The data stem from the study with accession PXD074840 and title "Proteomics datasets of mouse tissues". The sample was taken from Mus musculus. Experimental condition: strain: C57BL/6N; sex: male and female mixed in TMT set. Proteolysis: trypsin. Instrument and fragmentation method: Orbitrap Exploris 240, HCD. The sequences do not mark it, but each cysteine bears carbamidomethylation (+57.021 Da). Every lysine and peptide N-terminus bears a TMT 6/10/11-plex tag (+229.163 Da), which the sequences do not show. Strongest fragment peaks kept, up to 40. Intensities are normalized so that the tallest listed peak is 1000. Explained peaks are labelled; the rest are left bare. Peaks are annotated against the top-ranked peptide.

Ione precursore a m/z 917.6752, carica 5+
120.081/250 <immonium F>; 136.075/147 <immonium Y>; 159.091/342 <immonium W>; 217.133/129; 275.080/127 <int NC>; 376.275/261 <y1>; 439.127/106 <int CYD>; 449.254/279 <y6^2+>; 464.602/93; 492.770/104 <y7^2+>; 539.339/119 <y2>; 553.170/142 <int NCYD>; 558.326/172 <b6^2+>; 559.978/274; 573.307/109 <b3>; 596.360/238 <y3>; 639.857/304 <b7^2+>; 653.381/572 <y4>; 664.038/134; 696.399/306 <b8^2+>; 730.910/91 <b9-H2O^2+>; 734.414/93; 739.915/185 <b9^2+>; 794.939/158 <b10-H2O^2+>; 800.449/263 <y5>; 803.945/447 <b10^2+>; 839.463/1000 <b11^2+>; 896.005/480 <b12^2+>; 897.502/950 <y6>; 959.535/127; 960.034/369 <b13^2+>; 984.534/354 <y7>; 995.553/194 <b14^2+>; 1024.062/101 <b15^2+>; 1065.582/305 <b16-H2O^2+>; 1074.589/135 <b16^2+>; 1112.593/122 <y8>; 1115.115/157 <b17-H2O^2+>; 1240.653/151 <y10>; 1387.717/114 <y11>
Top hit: DLDKANYLSQALQAGTVWINCYDVFGAQSPFGGYK - very strong
Elemental formula: C201[13C]12H318N47[15N]3O60S | Precursor error: -0.2 ppm | Source protein: Aldehyde dehydrogenase, mitochondrial (Aldh2, P47738) | Location: 454-488 | Measured neutral mass: 4583.340 Da